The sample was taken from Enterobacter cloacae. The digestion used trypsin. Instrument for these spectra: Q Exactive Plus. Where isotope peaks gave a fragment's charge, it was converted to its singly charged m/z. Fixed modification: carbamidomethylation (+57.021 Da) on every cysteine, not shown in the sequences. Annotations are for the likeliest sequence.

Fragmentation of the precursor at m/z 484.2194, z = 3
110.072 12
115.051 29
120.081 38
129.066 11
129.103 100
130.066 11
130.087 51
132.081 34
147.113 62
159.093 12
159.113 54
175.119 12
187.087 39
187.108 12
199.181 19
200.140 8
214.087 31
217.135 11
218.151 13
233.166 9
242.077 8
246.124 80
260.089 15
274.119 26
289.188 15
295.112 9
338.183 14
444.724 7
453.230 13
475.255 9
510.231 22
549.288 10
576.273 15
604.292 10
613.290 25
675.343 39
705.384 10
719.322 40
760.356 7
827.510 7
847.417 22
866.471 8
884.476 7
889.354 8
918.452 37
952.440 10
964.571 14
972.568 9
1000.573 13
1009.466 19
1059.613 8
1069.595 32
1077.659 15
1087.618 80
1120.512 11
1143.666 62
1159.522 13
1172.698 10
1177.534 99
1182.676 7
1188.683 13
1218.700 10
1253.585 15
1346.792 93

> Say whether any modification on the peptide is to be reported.
No, none.

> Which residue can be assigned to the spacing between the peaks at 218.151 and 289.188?
Gap 71.037: alanine (A), residue mass 71.037.

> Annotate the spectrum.
129.10: y(1)-H2O; 1177.53: y(12); 246.12: a(2); 147.11: y(1); 130.09: y(1)-NH3; 719.32: y(7); 918.45: y(9); 274.12: b(2); 847.42: y(8); 260.09: int. GSD; 289.19: y(3); 218.15: y(2); 1159.52: y(12)-H2O; 159.09: imm. W; 1120.51: y(11); 604.29: y(6); 475.26: y(5); 200.14: y(2)-H2O; 242.08: int. GSD-H2O

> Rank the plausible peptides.
1. SWGSDAKDEADAAK	85%
2. SWGSDAKDDAEAAK	10%
More than one peptide fits the precursor and some of the fragments.

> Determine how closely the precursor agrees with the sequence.
With a calculated m/z of 484.2197, the error comes to -0.6 ppm.

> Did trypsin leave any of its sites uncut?
1, after K7.

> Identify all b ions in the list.
b2.